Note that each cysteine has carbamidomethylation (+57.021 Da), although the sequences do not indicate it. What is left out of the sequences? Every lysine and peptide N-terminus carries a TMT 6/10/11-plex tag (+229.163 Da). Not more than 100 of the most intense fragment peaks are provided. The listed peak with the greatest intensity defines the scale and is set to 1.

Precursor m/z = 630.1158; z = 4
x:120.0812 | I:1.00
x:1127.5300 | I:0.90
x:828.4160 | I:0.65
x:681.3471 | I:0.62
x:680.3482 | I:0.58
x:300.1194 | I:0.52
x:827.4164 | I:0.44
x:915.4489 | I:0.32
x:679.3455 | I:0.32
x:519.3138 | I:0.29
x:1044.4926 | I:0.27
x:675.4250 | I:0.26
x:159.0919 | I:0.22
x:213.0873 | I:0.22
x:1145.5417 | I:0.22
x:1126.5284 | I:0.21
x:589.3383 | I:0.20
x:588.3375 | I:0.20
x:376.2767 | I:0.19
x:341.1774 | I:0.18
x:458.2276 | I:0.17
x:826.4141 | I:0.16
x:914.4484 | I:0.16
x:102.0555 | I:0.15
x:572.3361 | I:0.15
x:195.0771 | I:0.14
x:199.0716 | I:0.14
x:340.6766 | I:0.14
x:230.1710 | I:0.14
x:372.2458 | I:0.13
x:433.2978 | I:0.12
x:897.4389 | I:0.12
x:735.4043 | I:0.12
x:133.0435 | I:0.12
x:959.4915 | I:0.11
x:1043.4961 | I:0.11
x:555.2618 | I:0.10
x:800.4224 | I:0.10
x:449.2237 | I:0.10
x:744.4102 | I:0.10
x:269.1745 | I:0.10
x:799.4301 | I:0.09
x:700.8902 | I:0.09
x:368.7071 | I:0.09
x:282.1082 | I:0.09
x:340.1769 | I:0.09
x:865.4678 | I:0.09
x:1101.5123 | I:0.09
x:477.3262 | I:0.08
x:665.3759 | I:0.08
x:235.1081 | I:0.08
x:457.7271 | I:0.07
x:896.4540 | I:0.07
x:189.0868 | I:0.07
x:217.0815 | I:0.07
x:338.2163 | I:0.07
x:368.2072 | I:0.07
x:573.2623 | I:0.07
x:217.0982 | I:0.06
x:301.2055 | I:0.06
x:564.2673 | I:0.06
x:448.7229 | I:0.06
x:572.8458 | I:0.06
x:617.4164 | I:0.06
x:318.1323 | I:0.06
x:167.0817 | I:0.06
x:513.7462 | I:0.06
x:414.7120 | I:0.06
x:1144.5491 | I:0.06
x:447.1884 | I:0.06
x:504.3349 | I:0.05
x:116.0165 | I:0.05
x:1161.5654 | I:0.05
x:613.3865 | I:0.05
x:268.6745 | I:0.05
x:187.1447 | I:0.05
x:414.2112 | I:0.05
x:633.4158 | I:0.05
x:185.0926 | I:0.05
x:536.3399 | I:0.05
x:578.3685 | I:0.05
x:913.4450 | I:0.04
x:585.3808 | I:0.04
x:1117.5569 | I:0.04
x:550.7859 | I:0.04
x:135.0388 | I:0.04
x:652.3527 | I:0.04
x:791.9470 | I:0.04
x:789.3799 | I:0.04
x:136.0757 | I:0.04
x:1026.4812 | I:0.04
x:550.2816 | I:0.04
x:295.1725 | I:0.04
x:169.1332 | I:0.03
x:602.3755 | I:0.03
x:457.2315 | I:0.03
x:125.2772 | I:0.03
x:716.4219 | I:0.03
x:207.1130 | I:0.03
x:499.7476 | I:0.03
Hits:
1. KAEPMQWASLELPTTK (strong)
PTMs: only the fixed ones; Chemical formula: C106[13C]12H192N23[15N]3O31S; Share of listed intensity explained: 13%; Bonds covered: 9 of 15; Protein's organism: Rattus norvegicus; Stretches of unproven order: K1-Q6, L10-E11
What each peak is: y1 376.2767 | y2 477.3262 | y3 578.3685 | y4 675.4250 | y4^2+ 338.2163 | b6^2+ 572.3361 | b7^2+ 665.3759 | b8^2+ 700.8902 | b9^2+ 744.4102 | b11^2+ 865.4678 | b9-H2O^2+ 735.4043 | b10-H2O^2+ 791.9470 | Imm-E 102.0555 | Imm-W 159.0919 | intact tag 230.1710

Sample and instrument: This one is from Rattus norvegicus. Sample details: material: adenohypophysis; multiplexed conditions: negative control and GnRH (gonadorelin) treated. Digestion enzyme: trypsin. Tandem mass spectra were obtained on Q Exactive HF by means of HCD fragmentation.